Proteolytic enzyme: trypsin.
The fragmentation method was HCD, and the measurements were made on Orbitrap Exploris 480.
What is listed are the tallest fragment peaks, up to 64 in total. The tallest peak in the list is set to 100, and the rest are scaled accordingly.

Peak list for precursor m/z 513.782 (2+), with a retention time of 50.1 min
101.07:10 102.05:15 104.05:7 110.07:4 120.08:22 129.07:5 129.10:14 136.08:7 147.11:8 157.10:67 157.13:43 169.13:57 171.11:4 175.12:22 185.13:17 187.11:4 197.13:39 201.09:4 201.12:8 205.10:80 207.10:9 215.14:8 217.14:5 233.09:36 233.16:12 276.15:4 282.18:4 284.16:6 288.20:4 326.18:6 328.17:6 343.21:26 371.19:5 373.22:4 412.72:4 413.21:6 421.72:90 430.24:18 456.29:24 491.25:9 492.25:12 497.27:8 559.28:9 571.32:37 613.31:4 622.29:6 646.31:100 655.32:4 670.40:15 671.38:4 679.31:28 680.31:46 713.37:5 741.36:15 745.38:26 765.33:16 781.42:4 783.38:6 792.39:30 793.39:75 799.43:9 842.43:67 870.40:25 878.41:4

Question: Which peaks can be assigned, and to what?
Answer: 102.05 imm E, 157.13 a2, 175.12 y1, 185.13 b2, 282.18 b3, 284.16 internal-PVS, 373.22 y3, 412.72 y8-18^2+, 413.21 y4-17, 421.72 y8^2+, 430.24 y4, 559.28 y5, 646.31 y6, 745.38 y7, 842.43 y8

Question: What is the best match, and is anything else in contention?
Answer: ALPVSEGPTR
Estimated probability: 99%
Could also be: none in contention
Further peaks fit a co-eluting peptide: GRNPSTGAEVDIPAR [z=3] - 328.17 b3, 343.21 y3, 456.29 y4, 571.32 y5, 613.31 b6, 741.36 b8, 799.43 y7, 870.40 b9